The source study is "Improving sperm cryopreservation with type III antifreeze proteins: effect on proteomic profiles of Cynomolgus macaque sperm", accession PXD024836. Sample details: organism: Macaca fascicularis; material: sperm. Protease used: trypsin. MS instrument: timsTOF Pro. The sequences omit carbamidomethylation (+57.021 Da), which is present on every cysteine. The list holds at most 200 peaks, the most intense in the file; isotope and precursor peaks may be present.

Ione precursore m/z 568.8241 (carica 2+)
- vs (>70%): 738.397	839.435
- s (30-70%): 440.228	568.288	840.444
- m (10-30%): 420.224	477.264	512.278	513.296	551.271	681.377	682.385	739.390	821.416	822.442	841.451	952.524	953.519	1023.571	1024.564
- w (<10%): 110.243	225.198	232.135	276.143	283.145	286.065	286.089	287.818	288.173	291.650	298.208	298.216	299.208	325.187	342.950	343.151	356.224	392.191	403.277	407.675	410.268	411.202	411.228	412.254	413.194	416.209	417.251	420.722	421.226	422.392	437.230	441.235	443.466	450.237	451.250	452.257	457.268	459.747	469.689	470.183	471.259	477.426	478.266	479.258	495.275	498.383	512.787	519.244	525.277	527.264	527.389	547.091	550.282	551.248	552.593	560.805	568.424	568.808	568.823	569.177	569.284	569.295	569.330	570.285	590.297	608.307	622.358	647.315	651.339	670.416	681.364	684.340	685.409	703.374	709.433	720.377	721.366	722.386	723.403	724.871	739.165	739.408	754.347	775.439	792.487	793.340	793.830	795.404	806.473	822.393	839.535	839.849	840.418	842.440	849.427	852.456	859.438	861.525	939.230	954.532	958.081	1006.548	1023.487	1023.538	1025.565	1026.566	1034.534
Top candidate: IALTGLQHAGR
Match confidence: 99%
Chemical formula: C49H85N17O14; Precursor mass error: -11.0 ppm; Matched intensity: 35%; Cleavages seen: 7 of 10; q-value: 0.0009; Precursor neutral mass: 1135.634 Da; Cleavage: one end was not made by the enzyme; Stretches of unproven order: L6-Q7, H8-A9, G10-R11
What each peak is:
mz,ion
232.135,y(2)
276.143,y(5)-NH3 2+
298.216,b(3)
411.228,y(8)-H2O 2+
420.224,y(8) 2+
440.228,y(4)
441.235,y(4) isotope
512.278,y(10) 2+
551.271,y(5)-NH3
568.823,prec 2+
681.377,y(6)
721.366,y(7)-NH3
738.397,y(7)
839.435,y(8)
952.524,y(9)
1006.548,y(10)-NH3
1023.571,y(10)